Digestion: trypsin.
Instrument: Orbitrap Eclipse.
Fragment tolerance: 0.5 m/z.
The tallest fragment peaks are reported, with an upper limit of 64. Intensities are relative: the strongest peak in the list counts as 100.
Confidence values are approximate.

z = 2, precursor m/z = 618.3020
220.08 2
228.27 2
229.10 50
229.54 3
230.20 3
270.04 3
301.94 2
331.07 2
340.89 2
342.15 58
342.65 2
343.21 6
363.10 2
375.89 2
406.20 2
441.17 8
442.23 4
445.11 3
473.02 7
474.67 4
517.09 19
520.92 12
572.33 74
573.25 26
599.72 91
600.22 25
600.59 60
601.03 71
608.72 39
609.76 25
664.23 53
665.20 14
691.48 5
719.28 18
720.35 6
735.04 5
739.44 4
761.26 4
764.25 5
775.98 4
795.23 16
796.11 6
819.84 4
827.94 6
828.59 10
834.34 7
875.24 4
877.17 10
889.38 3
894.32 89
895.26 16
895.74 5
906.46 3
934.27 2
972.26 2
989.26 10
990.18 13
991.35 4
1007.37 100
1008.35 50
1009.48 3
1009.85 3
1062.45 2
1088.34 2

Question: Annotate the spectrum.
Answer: 229.10 -> y2, 342.15 -> y3, 441.17 -> y4, 572.33 -> y5, 719.28 -> y6, 834.34 -> y7, 331.07 -> b3, 517.09 -> b5, 664.23 -> b6, 795.23 -> b7, 894.32 -> b8, 1007.37 -> b9, 877.17 -> b8-NH3, 989.26 -> b9-H2O, 573.25 -> y5+i, 665.20 -> b6+i, 720.35 -> y6+i, 796.11 -> b7+i, 895.26 -> b8+i, 1008.35 -> b9+i

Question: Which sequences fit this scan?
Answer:
1) SNEADFMVLPL 99%

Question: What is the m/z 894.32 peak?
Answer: It is b8 at m/z 894.32: the first 8 residues (SNEADFMV), charge 1+.

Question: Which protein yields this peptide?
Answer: Putative ATP-dependent RNA helicase YLR419W (YLR419W, Q06698), residues 887 to 897.

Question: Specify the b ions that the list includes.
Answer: b3, b5, b6, b7, b8 and b9.